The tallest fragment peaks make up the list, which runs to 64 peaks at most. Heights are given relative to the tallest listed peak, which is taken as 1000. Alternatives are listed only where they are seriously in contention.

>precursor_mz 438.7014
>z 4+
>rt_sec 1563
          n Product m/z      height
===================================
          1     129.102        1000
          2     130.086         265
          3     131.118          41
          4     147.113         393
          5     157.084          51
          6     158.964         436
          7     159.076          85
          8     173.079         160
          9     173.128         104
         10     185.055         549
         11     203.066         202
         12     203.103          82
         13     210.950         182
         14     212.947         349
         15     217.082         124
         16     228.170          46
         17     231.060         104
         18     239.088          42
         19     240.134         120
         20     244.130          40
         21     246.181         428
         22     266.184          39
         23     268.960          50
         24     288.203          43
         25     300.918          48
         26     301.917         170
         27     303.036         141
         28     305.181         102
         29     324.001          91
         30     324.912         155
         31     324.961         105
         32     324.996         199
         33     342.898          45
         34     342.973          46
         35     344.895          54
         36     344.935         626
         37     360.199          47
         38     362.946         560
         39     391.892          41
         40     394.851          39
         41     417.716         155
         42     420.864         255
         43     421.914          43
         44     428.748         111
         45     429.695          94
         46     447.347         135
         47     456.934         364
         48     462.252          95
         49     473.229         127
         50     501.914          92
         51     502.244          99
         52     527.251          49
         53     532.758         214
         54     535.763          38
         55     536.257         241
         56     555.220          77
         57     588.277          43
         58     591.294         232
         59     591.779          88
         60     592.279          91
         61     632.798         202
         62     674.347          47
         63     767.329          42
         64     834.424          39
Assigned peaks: 147.113 = y1+ +K; 246.181 = y2+ +V; 462.252 = y4+ +SE; 591.294 = y5+ +E; 360.199 = y6++ +K; 834.424 = y7+ +D; 417.716 = y7++; 532.758 = y9++ +TE; 632.798 = y11++ +AE; 231.060 = b2+ +DD; 129.102 = y1-H2O+; 130.086 = y1-NH3+; 228.170 = y2-H2O+; 473.229 = y8-H2O++; 588.277 = y10-H2O++; 203.066 = a2+
Leading candidate: DDEKAETEDKESEVK [99%]
PTMs: none
Chemical formula: C70H114N18O34
Theoretical neutral mass: 1750.7745 Da
Precursor mass error: +1.1 ppm
Neutral mass: 1750.776 Da

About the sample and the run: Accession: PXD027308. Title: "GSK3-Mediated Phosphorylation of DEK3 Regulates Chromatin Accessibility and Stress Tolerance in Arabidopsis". Material from Arabidopsis thaliana was analysed. The sample: material: seedling nuclei; time: 10 days old; genotype: DEK3 T313A-GFP (phospho-null); treatment: GFP immunoprecipitation; extract: anti-GFP pull-down of cross-linked nuclear extract. Proteins were subjected to digestion with trypsin. The measurements used Q Exactive as the mass spectrometer and HCD for fragmentation.